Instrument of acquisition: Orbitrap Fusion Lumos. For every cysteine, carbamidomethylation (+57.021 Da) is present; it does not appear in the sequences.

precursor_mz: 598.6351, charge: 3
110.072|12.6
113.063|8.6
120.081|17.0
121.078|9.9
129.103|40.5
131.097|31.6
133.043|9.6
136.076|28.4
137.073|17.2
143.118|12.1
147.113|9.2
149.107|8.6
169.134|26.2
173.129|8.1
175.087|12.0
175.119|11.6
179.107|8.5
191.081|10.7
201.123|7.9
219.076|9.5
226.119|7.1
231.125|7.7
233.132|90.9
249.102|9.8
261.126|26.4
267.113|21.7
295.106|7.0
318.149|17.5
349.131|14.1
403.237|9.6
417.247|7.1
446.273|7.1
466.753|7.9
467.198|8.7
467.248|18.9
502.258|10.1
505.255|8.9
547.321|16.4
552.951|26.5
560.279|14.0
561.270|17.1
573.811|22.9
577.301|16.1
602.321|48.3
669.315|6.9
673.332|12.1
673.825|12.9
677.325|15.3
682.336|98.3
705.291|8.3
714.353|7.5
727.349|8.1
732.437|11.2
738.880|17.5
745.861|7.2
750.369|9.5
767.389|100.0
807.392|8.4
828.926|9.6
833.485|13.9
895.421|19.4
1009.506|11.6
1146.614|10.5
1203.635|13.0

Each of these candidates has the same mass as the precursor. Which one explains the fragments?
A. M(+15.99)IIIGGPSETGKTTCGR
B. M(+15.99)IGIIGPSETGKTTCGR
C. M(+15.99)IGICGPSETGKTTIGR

Answer: C

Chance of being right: 0.99
Fragment matches: 133.043 [C(cam) immonium]; 175.119 [y1]; 233.132 [a2]; 261.126 [b2]; 318.149 [b3]; 417.247 [y8++]; 446.273 [y4]; 547.321 [y5]; 573.811 [y11++]; 577.301 [precursor-CH4SO+++]; 602.321 [y12++]; 673.332 [y13-H2O++]; 673.825 [y13-NH3++]; 682.336 [y13++]; 732.437 [y7]; 738.880 [y14++]; 767.389 [y15++]; 833.485 [y8]; 1146.614 [y11]; 1203.635 [y12]